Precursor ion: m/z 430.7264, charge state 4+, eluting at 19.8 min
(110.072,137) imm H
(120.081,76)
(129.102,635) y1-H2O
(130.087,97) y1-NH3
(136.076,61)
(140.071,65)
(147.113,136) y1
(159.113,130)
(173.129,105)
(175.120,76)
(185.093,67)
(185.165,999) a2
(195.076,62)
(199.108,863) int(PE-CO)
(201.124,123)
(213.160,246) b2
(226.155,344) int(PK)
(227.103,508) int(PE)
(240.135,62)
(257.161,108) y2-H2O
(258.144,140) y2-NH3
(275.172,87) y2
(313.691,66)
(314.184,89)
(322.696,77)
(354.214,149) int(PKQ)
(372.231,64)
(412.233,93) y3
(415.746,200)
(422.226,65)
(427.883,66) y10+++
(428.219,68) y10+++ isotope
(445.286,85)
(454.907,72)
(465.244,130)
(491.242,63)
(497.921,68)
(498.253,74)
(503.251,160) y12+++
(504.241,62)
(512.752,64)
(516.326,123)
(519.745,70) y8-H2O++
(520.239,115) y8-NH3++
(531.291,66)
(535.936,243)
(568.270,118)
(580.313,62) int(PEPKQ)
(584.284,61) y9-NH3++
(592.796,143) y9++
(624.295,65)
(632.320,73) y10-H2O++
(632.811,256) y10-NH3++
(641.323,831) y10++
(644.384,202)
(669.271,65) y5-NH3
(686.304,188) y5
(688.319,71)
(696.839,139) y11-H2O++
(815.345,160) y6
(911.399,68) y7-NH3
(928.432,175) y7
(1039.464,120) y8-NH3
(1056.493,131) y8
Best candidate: IVPEPKQLEC[Carbamidomethyl]NHQK [confident]
Precursor error: -0.5 ppm; Matched intensity: 72%; Bonds covered: 10 of 13; Order not shown by the fragments: I1-V2, P3-E4, C10-N11

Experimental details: Sample details: run type: standard. The experiment used HCD for fragmentation. These are synthetic peptides, not a digest.